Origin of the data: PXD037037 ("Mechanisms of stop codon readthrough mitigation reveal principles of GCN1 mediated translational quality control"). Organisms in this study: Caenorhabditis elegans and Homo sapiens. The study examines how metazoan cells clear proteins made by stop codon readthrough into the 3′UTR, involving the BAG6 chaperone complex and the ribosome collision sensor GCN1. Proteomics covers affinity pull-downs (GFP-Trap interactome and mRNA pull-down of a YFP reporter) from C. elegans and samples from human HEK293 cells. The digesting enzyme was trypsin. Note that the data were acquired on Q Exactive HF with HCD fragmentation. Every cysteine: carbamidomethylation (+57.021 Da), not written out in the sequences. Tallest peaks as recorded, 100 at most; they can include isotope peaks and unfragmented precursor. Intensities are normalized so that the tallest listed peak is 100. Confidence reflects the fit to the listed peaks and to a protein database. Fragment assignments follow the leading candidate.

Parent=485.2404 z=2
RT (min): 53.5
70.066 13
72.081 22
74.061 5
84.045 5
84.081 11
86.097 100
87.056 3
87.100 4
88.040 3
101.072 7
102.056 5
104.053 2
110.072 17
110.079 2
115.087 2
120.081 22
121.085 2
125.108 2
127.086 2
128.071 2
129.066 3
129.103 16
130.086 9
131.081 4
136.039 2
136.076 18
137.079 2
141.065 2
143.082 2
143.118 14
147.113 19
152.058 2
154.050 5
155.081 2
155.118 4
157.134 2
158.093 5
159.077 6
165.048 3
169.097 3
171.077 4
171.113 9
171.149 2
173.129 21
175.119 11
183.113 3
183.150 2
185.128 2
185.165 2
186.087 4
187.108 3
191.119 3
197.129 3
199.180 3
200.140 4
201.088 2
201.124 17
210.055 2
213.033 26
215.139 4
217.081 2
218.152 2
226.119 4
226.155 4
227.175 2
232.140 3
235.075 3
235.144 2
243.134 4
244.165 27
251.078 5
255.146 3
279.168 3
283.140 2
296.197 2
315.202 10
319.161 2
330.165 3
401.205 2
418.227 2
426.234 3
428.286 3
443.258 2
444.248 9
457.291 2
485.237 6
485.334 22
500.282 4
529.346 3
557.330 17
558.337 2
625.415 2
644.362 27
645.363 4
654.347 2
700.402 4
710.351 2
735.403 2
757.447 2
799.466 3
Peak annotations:
- 147.113: y(1) +K
- 319.161: y(3) +GD
- 418.227: y(4) +V
- 735.403: y(7) +FAV
- 235.075: b(2) +SM(ox)
- 129.103: y(1)-H2O
- 130.086: y(1)-NH3
- 401.205: y(4)-NH3
- 171.077: b(2)-CH4SO
- 485.237: precursor(2+)
- 72.081: imm(V)
- 84.081: imm(K-NH3)
- 88.040: imm(D)
- 104.053: imm(M)
- 120.081: imm(F)
- 121.085: imm(F) isotope
Putative peptide: SM(ox)FAVVGDK, 90%
Formula: C42H68N10O14S
Monoisotopic mass: 968.4637 Da
Cleavages seen: 4 of 8
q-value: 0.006
Species: Caenorhabditis elegans